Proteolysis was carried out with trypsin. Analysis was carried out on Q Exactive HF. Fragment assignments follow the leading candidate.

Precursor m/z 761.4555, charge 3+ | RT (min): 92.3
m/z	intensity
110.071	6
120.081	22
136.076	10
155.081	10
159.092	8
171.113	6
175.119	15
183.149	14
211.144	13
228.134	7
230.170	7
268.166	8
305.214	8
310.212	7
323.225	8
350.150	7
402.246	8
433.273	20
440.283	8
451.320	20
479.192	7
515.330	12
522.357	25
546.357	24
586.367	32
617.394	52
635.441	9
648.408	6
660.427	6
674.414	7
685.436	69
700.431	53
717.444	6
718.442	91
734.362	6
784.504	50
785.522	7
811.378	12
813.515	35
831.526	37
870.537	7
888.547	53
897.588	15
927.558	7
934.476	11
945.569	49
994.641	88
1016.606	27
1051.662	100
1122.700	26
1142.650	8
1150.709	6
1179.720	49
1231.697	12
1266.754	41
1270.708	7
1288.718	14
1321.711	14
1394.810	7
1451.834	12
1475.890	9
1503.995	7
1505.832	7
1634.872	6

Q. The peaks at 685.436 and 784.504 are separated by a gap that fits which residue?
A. The match is valine (V): gap 99.068, residue mass 99.068.

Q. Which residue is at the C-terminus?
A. Arginine [R].

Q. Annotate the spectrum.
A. 175.12 -> y1 +R, 402.25 -> y3 +QV, 515.33 -> y4 +L, 586.37 -> y5 +A, 685.44 -> y6 +V, 784.50 -> y7 +V, 897.59 -> y8 +L, 994.64 -> y9 +P, 1051.66 -> y10 +G, 1122.70 -> y11 +A, 1179.72 -> y12 +G, 1266.75 -> y13 +S, 1394.81 -> y15 +GA, 1451.83 -> y16 +G, 433.27 -> b1 +[+304.2071]-Q, 546.36 -> b2 +L, 617.39 -> b3 +A, 718.44 -> b4 +T, 831.53 -> b5 +L, 888.55 -> b6 +G, 945.57 -> b7 +G, 1016.61 -> b8 +A, 1231.70 -> b11 +SGA, 1288.72 -> b12 +G, 700.43 -> b4-H2O, 813.52 -> b5-H2O, 870.54 -> b6-H2O, 927.56 -> b7-H2O, 1142.65 -> b10-H2O, 1270.71 -> b12-H2O, 155.08 -> GP internal, 171.11 -> LG internal, 183.15 -> PL-CO internal, 211.14 -> PL internal, 228.13 -> QV internal, 268.17 -> GPL internal, 310.21 -> PLV internal, 305.21 -> cleaved tag

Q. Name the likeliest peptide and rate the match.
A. [+304.2071]-QLATLGGASGAGPLVVALQVR
Confidence: 99%
Other possibilities: none

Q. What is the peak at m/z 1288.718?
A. m/z 1288.718: b12, the first 12 residues (QLATLGGASGAG), charge 1+.

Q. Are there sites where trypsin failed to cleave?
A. Zero.